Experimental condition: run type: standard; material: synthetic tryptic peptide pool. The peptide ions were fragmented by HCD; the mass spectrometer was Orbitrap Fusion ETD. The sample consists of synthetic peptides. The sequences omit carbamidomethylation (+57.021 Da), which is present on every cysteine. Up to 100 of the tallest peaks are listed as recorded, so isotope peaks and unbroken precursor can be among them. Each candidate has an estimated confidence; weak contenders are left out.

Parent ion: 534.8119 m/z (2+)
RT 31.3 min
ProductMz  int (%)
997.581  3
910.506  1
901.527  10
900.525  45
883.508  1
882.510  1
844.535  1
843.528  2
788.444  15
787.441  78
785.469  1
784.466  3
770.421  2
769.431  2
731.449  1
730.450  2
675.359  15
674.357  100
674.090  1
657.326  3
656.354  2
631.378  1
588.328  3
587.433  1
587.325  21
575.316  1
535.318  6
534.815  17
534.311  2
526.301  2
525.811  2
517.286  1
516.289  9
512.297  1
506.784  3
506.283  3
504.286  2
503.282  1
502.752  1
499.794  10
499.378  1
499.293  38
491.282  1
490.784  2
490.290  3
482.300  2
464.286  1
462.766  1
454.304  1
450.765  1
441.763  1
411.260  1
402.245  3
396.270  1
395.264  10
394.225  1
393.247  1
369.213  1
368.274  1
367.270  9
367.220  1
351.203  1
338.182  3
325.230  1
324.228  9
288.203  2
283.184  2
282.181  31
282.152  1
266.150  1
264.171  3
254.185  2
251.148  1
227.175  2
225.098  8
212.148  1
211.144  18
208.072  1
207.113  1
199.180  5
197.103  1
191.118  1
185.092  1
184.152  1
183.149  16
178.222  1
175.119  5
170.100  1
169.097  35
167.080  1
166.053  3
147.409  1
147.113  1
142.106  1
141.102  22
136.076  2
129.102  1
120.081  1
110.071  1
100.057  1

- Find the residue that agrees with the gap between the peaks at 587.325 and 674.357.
  Here the gap is 87.032, a match for serine (S) with its residue mass of 87.032.

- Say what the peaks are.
  141.102 is a2, 142.106 is a2 isotope, 169.097 is b2, 170.100 is b2 isotope, 175.119 is y1, 183.149 is PL-28 internal, 184.152 is PL-28 internal isotope, 199.180 is LL-28 internal, 211.144 is PL internal, 212.148 is PL internal isotope, 227.175 is LL internal, 254.185 is a3, 264.171 is b3-18, 282.181 is b3, 283.184 is b3 isotope, 288.203 is y2, 324.228 is PLL internal, 325.230 is PLL internal isotope, 367.270 is a4, 368.274 is a4 isotope, 394.225 is y7^2+, 395.264 is b4, 396.270 is b4 isotope, 402.245 is y3, 411.260 is PLLS internal, 441.763 is y8-18^2+, 450.765 is y8^2+, 454.304 is a5, 464.286 is b5-18, 482.300 is b5, 490.290 is y9-18^2+, 490.784 is y9-17^2+, 491.282 is y9-17^2+ isotope, 499.293 is y9^2+, 499.794 is y9^2+ isotope, 516.289 is y4, 517.286 is y4 isotope, 525.811 is precursor-18^2+, 526.301 is precursor-17^2+, 534.815 is precursor^2+, 535.318 is precursor^2+ isotope, 587.325 is y5, 588.328 is y5 isotope, 657.326 is y6-17, 674.357 is y6, 675.359 is y6 isotope, 769.431 is y7-18, 770.421 is y7-17, 787.441 is y7, 788.444 is y7 isotope, 882.510 is y8-18, 883.508 is y8-18 isotope, 900.525 is y8, 901.527 is y8 isotope, 997.581 is y9

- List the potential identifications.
  1) APLLSANNLR - very strong

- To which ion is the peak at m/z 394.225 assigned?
  At m/z 394.225 the ion is y7^2+, which denotes the last 7 residues (LSANNLR), charge 2+.